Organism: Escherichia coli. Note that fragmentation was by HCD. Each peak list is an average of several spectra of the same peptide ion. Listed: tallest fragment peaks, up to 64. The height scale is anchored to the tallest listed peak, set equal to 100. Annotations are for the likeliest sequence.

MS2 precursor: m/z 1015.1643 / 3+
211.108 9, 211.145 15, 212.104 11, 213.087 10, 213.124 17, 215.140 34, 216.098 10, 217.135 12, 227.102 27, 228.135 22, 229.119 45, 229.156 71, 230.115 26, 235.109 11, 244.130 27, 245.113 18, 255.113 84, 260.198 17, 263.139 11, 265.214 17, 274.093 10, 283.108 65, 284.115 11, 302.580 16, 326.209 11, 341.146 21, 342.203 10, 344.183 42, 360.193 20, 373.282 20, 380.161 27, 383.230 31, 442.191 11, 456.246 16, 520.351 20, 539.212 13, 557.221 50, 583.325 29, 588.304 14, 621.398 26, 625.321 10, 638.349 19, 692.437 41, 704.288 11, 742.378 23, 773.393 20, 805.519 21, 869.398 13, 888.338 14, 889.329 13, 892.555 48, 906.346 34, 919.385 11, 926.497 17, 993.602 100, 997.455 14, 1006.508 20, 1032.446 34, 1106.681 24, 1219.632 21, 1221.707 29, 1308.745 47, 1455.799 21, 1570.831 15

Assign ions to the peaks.
260.198: y2 | 373.282: y3 | 520.351: y4 | 621.398: y5 | 692.437: y6 | 805.519: y7 | 892.555: y8 | 993.602: y9 | 1106.681: y10 | 1221.707: y11 | 1308.745: y12 | 1455.799: y13 | 1570.831: y14 | 1006.508: y18(2+) | 229.119: b2 | 342.203: b3 | 456.246: b4 | 869.398: b8 | 211.108: b2-18 | 341.146: internal PEN | 442.191: internal PENT | 557.221: internal PENTD | 704.288: internal PENTDF

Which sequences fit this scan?
EVINPDNSYPENTDFSDITSLATFLLK
Match confidence: 99%